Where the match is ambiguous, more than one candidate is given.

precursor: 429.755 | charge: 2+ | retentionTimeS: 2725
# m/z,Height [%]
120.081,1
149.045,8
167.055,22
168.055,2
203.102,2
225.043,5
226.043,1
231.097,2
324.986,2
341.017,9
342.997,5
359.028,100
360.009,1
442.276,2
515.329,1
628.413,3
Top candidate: TELVQLR
Conf.: 0.90
Next best: none in contention
Mods: none | Cleavages seen: 2 of 6 | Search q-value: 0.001 | Organism: Phaffia rhodozyma | Precursor neutral mass: 857.495 Da | Stretches of unproven order: T1-E2, V4-R7
Annotated peaks: 203.102 is a2+ | 231.097 is b2+ | 515.329 is y4+ | 628.413 is y5+

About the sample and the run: Sample origin: Phaffia rhodozyma. The study asks how the E3 ubiquitin ligase PTR1 regulates carotenoid, sterol and lipid metabolism in the astaxanthin-producing yeast Xanthophyllomyces dendrorhous. Ubiquitinated peptides from wild-type strain CBS 6938 cells were compared with those from a PTR1-disrupted mutant. Sample conditions: strain: CBS 6938; genotype: wild type; material: cells; time: 12 h culture; extract: K-ε-GG ubiquitin remnant peptide enrichment. Proteolysis was carried out with trypsin. Setup: Q Exactive HF-X, HCD.